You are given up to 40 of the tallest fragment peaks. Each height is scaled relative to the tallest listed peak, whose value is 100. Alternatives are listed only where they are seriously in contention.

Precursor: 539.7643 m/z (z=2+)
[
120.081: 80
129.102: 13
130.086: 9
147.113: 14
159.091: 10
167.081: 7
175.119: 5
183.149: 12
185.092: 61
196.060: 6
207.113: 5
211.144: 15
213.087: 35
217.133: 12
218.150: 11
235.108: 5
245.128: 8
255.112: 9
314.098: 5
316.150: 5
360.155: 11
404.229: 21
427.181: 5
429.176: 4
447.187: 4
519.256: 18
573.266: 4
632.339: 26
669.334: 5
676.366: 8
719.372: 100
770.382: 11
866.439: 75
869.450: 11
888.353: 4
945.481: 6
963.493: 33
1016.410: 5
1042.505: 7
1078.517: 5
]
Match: DPFSLDWAK [99%]
Calculated monoisotopic mass: 1077.5131 Da | Mass error: +0.9 ppm | Share of listed intensity explained: 83% | Bonds covered: 8 of 8 | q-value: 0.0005 | Observed mass: 1077.514 Da
Peak assignments: 147.113 is y(1) | 218.150 is y(2) | 404.229 is y(3) | 519.256 is y(4) | 632.339 is y(5) | 719.372 is y(6) | 866.439 is y(7) | 963.493 is y(8) | 213.087 is b(2) | 360.155 is b(3) | 447.187 is b(4) | 129.102 is y(1)-H2O | 130.086 is y(1)-NH3 | 945.481 is y(8)-H2O | 429.176 is b(4)-H2O | 185.092 is a(2) | 1078.517 is p | 207.113 is FS-CO internal | 217.133 is PF-CO internal | 235.108 is FS internal | 245.128 is PF internal | 316.150 is SLD internal | 120.081 is immonium F | 159.091 is immonium W

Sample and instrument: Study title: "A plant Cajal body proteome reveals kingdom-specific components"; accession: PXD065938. In terms of species, the sample is from Nicotiana benthamiana. Sample conditions: material: leaf nuclear fractions and isolated Cajal bodies; extract: fluorescence-activated sorted nuclei and particles, crosslink reversed; method: label-free, Orbitrap Exploris 480, top20 HCD; pooled peak list. Enzymatic digestion was performed using trypsin. The peak lists were processed by MaxQuant, which moves fragments of known charge to their 1+ m/z.